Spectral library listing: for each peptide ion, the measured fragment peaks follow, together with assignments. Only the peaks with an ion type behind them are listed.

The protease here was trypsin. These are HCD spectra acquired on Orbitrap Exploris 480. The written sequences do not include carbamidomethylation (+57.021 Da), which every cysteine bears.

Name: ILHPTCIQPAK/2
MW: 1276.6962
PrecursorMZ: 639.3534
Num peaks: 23
101.07 125 Imm-Q
110.07 798 Imm-H
129.10 364 y1-H2O
130.09 130 y1-NH3
147.11 324 y1
199.18 87 a2
200.14 80 y2-H2O
201.12 140 y2-NH3
218.15 79 y2
235.12 77 HP internal
251.15 69 LH internal
315.20 228 y3
346.22 71 b3-H2O
364.23 635 b3
457.74 100 y8^2+
517.27 216 y9-H2O^2+
526.27 493 y9^2+
600.28 122 PTCIQ internal
817.43 82 y7
914.47 999 y8
963.50 150 b8
1033.51 60 y9-H2O
1051.53 91 y9
Match confidence: very high, 99%

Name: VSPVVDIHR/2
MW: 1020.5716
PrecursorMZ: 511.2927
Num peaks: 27
110.07 91 Imm-H
157.10 49 SP-CO internal
159.11 215 a2
169.13 504 PV-CO internal
175.12 167 y1
185.09 53 SP internal
187.11 171 b2
197.13 347 PV internal
201.12 30 DI-CO internal
229.12 24 DI internal
266.15 45 b3-H2O
284.16 58 b3
296.20 50 PVV internal
312.18 54 y2
320.18 28 y5^2+
369.72 41 y6^2+
383.23 30 b4
411.22 48 PVVD internal
418.24 999 y7^2+
425.26 161 y3
461.76 193 y8^2+
540.29 308 y4
639.36 910 y5
661.37 21 PVVDIH internal
738.42 354 y6
835.48 504 y7
922.50 59 y8
Match confidence: very high, 99%